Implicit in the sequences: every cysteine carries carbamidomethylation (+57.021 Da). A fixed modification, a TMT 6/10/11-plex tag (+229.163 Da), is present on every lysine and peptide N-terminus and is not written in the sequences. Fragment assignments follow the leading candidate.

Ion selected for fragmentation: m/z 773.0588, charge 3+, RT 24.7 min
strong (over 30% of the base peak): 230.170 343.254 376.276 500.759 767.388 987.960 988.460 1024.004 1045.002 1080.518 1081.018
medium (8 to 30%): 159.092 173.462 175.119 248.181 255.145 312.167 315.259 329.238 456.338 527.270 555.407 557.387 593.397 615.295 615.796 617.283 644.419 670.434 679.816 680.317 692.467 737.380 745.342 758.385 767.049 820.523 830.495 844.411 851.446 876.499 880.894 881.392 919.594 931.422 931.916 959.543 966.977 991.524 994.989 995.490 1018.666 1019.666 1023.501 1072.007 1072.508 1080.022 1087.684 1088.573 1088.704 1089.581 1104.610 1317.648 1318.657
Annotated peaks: 175.12 -> y1 +R, 617.28 -> y6, 745.34 -> y7 +Q, 844.41 -> y8 +V, 500.76 -> y9^2 +R, 615.30 -> y11^2 +ND, 679.82 -> y12^2 +E, 880.89 -> y15^2 +SWE, 931.42 -> y16^2 +T, 987.96 -> y17^2 +L, 343.25 -> b1 +I, 456.34 -> b2 +L, 557.39 -> b3 +T, 644.42 -> b4 +S, 830.50 -> b5 +W, 959.54 -> b6 +E, 1317.65 -> b9 +END, 737.38 -> b10^2 +R, 994.99 -> b15^2, 1023.50 -> b16^2 +G, 255.15 -> y2-NH3, 312.17 -> y3-NH3, 315.26 -> a1, 767.05 -> prec-H2O^3, 767.39 -> prec-NH3^3, 159.09 -> immonium W, 230.17 -> whole tag, 615.80 -> y11^2 isotope, 680.32 -> y12^2 isotope, 881.39 -> y15^2 isotope, 931.92 -> y16^2 isotope, 988.46 -> y17^2 isotope, 995.49 -> b15^2 isotope, 1024.00 -> b16^2 isotope, 1318.66 -> b9 isotope
Top hit: ILTSWEENDRVQCAGGPR (prob. 99%)
Share of listed intensity explained: 60%; Cleavages seen: 14 of 17; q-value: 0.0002; Source protein: Serine/threonine-protein phosphatase 6 regulatory subunit 1 (PPP6R1, Q9UPN7); Measured neutral mass: 2316.155 Da

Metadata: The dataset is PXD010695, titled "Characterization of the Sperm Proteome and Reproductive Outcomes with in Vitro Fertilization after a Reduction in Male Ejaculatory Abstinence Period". Sample organism: Homo sapiens. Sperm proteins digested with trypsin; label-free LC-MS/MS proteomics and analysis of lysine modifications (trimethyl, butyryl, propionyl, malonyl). Sample details: material: sperm from semen; clinical group: normal. The protease used was trypsin. Fragment spectra were generated by HCD and measured on Orbitrap Fusion.